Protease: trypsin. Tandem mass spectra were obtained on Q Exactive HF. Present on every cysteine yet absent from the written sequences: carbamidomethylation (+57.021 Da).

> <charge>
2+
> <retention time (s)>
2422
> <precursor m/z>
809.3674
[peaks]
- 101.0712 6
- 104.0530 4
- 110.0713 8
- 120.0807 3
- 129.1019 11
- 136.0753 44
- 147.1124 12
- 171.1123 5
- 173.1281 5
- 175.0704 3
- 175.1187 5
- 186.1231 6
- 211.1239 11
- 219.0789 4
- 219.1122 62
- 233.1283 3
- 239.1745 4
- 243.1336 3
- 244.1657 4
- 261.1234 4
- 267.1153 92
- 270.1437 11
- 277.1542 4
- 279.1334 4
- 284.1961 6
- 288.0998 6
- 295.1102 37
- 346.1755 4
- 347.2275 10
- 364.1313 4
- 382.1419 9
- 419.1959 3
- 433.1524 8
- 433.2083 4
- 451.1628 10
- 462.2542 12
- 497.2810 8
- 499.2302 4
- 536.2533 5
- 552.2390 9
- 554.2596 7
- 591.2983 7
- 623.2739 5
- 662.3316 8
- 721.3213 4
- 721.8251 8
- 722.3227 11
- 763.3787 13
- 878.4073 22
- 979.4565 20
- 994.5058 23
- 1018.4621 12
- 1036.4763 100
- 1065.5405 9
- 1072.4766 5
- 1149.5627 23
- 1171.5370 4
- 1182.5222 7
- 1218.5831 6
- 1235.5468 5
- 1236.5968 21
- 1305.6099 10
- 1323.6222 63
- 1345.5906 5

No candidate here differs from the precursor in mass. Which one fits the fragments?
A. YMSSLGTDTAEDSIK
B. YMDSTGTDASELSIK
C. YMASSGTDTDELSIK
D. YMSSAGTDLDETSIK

Option A, YMSSLGTDTAEDSIK.

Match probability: 0.99
Fragment annotation:
- y10, 1036.4763
- a2, 267.1153
- y13, 1323.6222
- imm. Y, 136.0753
- b2, 295.1102
- y11, 1149.5627
- y8, 878.4073
- y12, 1236.5968
- y9, 979.4565
- y7, 763.3787
- y10-H2O, 1018.4621
- y4, 462.2542
- y1, 147.1124
- y1-H2O, 129.1019
- b7-H2O, 722.3227
- y3, 347.2275
- b4-H2O, 451.1628
- y13-H2O, 1305.6099
- b3, 382.1419
- y6, 662.3316
- y5, 591.2983
- y12-H2O, 1218.5831
- internal LG, 171.1123
- imm. M, 104.0530
- b3-H2O, 364.1313
- internal MS, 219.0789
- internal SS, 175.0704
- internal MSSL, 419.1959